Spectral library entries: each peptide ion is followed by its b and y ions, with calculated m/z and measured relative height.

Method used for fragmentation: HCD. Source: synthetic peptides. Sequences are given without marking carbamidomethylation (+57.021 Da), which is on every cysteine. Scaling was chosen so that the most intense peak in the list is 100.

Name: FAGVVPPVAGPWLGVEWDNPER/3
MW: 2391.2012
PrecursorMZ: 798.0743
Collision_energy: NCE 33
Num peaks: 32
175.119 17 y1
219.113 18 b2
276.134 35 b3
304.162 3 y2
375.203 44 b4
401.214 25 y3
474.271 18 b5
515.257 56 y4
571.324 3 b6
630.284 22 y5
668.377 3 b7
749.360 4 y12++
767.445 7 b8
816.363 50 y6
838.482 6 b9
895.504 10 b10
911.450 6 y16++
945.406 59 y7
959.976 68 y17++
1044.474 17 y8
1087.555 2 y20++
1101.496 100 y9
1178.636 7 b12
1214.580 20 y10
1291.720 2 b13
1348.741 4 b14
1400.659 5 y11
1497.712 10 y12
1554.734 13 y13
1625.771 10 y14
1724.839 2 y15
1821.892 4 y16

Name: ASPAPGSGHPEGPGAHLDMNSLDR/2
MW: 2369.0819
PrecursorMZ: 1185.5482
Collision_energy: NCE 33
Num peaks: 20
159.076 4 b2
175.119 34 y1
256.129 11 b3
290.146 7 y2
735.345 50 y6
762.353 40 b9
804.875 20 y15++
850.372 10 y7
963.456 9 y8
1022.469 84 y20++
1057.987 9 y21++
1100.515 21 y9
1106.514 48 y22++
1150.030 8 y23++
1325.627 18 y12
1382.648 39 y13
1407.640 6 b16
1608.744 100 y15
1635.751 8 b18
1802.824 7 y17

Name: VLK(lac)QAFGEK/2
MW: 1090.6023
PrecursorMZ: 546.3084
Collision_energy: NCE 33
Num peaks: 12
147.113 28 y1
213.160 22 b2
271.171 3 b4++
333.177 16 y3
413.276 12 b3
440.232 16 y7++
480.245 38 y4
496.774 16 y8++
551.282 36 y5
679.341 44 y6
879.457 100 y7
992.541 24 y8

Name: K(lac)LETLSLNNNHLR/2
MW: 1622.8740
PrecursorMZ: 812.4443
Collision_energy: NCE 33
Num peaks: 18
175.119 22 y1
288.203 10 y2
314.207 42 b2
425.262 5 y3
443.250 31 b3
539.305 6 y4
544.298 13 b4
591.323 4 y10++
653.348 10 y5
655.844 7 y11++
657.382 4 b5
767.391 29 y6
880.475 27 y7
967.507 100 y8
1080.591 42 y9
1181.639 54 y10
1310.681 74 y11
1423.765 13 y12